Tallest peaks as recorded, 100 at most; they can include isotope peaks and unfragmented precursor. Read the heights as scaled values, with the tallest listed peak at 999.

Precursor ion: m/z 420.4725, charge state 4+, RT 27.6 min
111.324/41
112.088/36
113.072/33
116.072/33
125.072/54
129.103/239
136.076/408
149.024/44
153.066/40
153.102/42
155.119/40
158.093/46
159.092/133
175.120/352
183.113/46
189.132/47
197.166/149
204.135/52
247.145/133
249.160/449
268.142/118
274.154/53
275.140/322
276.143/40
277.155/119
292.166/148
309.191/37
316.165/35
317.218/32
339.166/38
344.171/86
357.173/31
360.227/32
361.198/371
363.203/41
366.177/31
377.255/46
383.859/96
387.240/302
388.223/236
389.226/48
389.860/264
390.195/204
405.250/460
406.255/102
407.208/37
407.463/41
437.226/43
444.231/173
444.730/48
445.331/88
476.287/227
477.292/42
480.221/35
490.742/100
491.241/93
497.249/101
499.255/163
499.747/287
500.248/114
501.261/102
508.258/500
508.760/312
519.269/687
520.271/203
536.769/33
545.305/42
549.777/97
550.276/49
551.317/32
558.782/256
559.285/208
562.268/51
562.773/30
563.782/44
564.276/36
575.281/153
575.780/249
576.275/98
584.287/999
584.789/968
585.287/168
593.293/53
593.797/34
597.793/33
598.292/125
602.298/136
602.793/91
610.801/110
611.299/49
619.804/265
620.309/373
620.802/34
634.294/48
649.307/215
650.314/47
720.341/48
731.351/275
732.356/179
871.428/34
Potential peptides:
1) KYIASTQRPDGTWR	99%
Modified residues: none; Chemical formula: C74H115N23O22; Monoisotopic mass: 1677.8587 Da; Mass error: +1.3 ppm; Matched intensity: 55%; Source protein: Partner of Y14 and mago (PYM1, Q9BRP8); Residues: 14-27; Residues the ladder does not order: K1-Y2, G11-T12
Fragment matches: 112.088 is immonium R-NH3; 136.076 is immonium Y; 158.093 is y1-NH3; 159.092 is immonium W; 175.120 is y1; 249.160 is internal YI-CO; 274.154 is b2-H2O; 275.140 is b2-NH3; 276.143 is b2-NH3 M+1; 277.155 is internal YI; 292.166 is b2; 344.171 is y2-NH3; 357.173 is y6-H2O²⁺; 361.198 is y2; 366.177 is y6²⁺; 377.255 is a3; 387.240 is b3-H2O; 388.223 is b3-NH3; 389.226 is b3-NH3 M+1; 405.250 is b3; 406.255 is b3 M+1; 444.231 is y7²⁺; 444.730 is y7²⁺ M+1; 476.287 is b4; 477.292 is b4 M+1; 497.249 is internal QRPD; 499.255 is y8-H2O²⁺; 499.747 is y8-NH3²⁺; 500.248 is y8-NH3²⁺ M+1; 501.261 is y4-H2O; 508.258 is y8²⁺; 508.760 is y8²⁺ M+1; 519.269 is y4; 520.271 is y4 M+1; 545.305 is b5-H2O; 549.777 is y9-H2O²⁺; 550.276 is y9-H2O²⁺ M+1; 558.782 is y9²⁺; 559.285 is y9²⁺ M+1; 593.293 is y10-H2O²⁺; 593.797 is y10-H2O²⁺ M+1; 602.298 is y10²⁺; 634.294 is y5; 731.351 is y6; 732.356 is y6 M+1

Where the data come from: Sample: Homo sapiens. Fragmentation technique: HCD.